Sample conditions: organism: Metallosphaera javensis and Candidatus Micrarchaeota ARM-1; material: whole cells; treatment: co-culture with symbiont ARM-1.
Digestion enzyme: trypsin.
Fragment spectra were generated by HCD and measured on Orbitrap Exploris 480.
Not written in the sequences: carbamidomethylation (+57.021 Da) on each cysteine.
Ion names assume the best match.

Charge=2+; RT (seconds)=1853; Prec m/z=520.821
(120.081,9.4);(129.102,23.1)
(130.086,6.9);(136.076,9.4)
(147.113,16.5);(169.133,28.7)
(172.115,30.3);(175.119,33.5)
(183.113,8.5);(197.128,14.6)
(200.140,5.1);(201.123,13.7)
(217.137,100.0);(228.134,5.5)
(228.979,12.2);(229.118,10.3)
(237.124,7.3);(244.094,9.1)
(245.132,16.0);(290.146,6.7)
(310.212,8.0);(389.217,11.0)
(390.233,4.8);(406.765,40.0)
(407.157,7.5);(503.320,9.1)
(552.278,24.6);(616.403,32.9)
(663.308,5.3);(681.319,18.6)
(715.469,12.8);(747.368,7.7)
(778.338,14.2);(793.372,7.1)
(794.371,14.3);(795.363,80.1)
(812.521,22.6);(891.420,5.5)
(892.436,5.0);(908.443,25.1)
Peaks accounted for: 129.102 y1-H2O+ | 130.086 y1-NH3+ | 147.113 y1+ | 201.123 a2+ | 229.118 b2+ | 310.212 int(PVL) | 390.233 y3+ | 406.765 y7++ | 503.320 y4+ | 616.403 y5+ | 715.469 y6+ | 812.521 y7+
Best match: LDPVLLKDK (prob. 0.99)
Formula: C48H85N11O14
Theoretical neutral mass: 1039.6277 Da
Matched intensity: 28%
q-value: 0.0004